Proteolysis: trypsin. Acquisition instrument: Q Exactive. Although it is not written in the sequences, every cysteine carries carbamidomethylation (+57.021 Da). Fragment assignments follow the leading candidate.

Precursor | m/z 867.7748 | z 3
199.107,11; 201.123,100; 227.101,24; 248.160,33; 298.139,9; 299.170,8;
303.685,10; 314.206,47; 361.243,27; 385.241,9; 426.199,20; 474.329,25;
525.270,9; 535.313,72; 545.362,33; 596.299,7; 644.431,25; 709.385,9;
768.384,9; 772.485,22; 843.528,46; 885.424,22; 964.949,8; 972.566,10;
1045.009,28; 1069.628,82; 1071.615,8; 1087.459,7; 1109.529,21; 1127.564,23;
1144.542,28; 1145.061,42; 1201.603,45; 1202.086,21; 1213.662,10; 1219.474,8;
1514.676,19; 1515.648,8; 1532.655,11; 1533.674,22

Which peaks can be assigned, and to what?
199.107 internal-PE-28, 201.123 b2, 227.101 internal-PE, 248.160 y2, 298.139 internal-PEA, 299.170 internal-AQV, 314.206 b3, 361.243 y3, 385.241 b4, 426.199 internal-PEAQ, 474.329 y4, 535.313 y10(2+), 545.362 y5, 596.299 internal-PEAQVA, 644.431 y6, 772.485 y7, 843.528 y8, 972.566 y9, 1069.628 y10, 1144.542 y22(2+), 1213.662 y12, 1514.676 b15-18

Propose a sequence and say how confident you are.
SILAEYGVHDSDTGSPEAQVALLTK
Probability: 99%
Also possible: none in contention

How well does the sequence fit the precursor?
The error is +2.1 ppm relative to the theoretical m/z of 867.7729.